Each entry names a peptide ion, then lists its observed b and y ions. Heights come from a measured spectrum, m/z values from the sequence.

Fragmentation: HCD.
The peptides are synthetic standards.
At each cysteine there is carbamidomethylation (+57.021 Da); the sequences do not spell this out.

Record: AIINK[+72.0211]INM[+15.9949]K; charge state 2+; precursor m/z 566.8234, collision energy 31
[
948.518/42 y7
835.434/65 y6
721.391/27 y5
612.372/14 b5
521.275/72 y4
474.763/8 y7++
420.253/5 b7++
408.191/45 y3
361.199/6 y5++
298.213/5 b3
294.148/29 y2
185.128/100 b2
147.113/45 y1
]

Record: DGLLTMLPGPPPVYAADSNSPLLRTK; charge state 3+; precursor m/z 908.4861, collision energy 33
[
1522.797/5 b15
1451.760/9 b14
1435.754/3 y13
1304.712/8 y25++
995.523/3 b10
913.494/10 y17++
841.449/19 b8
500.271/14 b5
399.224/38 b4
286.140/100 b3
173.056/78 b2
147.113/11 y1
]

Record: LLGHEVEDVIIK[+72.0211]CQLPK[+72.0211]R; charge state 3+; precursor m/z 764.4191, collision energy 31
[
1418.789/1 b12
1218.673/9 b11
1105.589/24 b10
992.505/37 b9
959.011/4 b16++
893.436/16 b8
873.461/2 y6
853.943/1 b14++
778.409/1 b7
713.430/7 y5
649.367/9 b6
609.840/1 b11++
585.372/17 y4
553.298/5 b10++
550.298/4 b5
496.756/9 b9++
472.288/51 y3
447.222/3 b8++
421.256/2 b4
375.235/2 y2
236.648/8 y3++
227.175/3 b2
175.119/100 y1
]

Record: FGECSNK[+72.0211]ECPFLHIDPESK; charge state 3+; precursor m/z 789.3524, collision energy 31
[
1471.689/3 y12
1182.615/26 y10
1085.563/14 y9
938.494/12 y8
896.395/5 b14++
825.410/15 y7
695.245/2 b6
688.351/30 y6
671.827/9 y11++
641.247/2 b10++
591.811/31 y10++
543.285/8 y9++
512.706/13 b8++
460.240/100 y4
413.209/11 y7++
363.187/13 y3
334.140/25 b3
234.145/76 y2
205.097/54 b2
147.113/92 y1
]

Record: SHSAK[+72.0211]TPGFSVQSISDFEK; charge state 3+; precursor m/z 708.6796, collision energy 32
[
1440.701/1 y13
1286.626/1 y11
1171.574/14 b11
1139.558/17 y10
1072.506/5 b10
1052.526/18 y9
985.474/30 b9
953.457/55 y8
950.470/4 y17++
838.405/35 b8
825.399/91 y7
738.367/48 y6
684.331/100 b6
643.817/9 y11++
625.283/80 y5
586.291/15 b11++
583.283/47 b5
570.283/7 y10++
538.251/32 y4
536.757/9 b10++
526.767/1 y9++
493.241/43 b9++
477.232/7 y8++
423.224/97 y3
419.706/40 b8++
413.203/1 y7++
391.196/33 b7++
369.687/6 y6++
342.669/5 b6++
313.145/36 y5++
312.130/13 b3
276.155/19 y2
225.098/34 b2
192.087/2 b4++
147.113/71 y1
]

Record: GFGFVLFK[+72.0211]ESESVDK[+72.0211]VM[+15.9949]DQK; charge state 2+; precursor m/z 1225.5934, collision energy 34
[
1482.663/38 y12
1353.620/40 y11
1137.546/21 y9
951.445/58 y7
836.418/44 y6
636.302/38 y5
621.340/22 b6
537.234/95 y4
508.255/30 b5
409.187/56 b4
390.198/24 y3
275.171/45 y2
262.119/100 b3
205.097/47 b2
147.113/29 y1
]